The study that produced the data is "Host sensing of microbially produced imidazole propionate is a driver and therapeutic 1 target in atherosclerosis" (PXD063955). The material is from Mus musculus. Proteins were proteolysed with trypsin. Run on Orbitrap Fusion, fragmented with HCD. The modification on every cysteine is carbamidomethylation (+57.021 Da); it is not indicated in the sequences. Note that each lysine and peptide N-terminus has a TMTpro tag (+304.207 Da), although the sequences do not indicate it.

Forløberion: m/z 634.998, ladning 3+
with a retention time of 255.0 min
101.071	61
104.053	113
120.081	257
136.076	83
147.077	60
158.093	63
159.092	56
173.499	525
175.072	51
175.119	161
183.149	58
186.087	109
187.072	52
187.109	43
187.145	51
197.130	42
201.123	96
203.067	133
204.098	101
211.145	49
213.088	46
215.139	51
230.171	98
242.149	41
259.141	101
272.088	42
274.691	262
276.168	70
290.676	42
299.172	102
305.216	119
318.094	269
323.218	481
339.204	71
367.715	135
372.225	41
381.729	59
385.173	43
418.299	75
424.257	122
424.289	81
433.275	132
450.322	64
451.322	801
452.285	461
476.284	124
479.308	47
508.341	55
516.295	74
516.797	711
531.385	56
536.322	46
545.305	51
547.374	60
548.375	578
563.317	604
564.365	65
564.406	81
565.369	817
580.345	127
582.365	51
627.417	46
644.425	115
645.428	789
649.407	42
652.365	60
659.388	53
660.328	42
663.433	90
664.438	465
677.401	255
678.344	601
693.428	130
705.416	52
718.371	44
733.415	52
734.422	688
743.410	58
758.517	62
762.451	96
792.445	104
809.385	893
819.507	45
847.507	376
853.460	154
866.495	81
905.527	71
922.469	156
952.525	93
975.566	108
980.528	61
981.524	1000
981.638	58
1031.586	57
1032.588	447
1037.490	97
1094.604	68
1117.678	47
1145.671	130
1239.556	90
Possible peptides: {"FLVSDDIMDSSLTR": 0.99}
Intensity explained: 39% | Taxon: Mus musculus | Neutral mass: 1901.972 Da
Ions assigned: {"104.053": "Imm-M", "120.081": "Imm-F", "158.093": "y1-17", "175.119": "y1", "259.141": "y2-17", "276.168": "y2", "305.216": "tag ion", "318.094": "SDD internal", "372.225": "y3-17", "424.289": "a1", "452.285": "b1", "476.284": "y4", "545.305": "y5-18", "563.317": "y5", "565.369": "b2", "660.328": "y6-18", "664.438": "b3", "678.344": "y6", "809.385": "y7", "866.495": "b5", "922.469": "y8", "981.524": "b6", "1037.490": "y9", "1094.604": "b7", "1239.556": "y11"}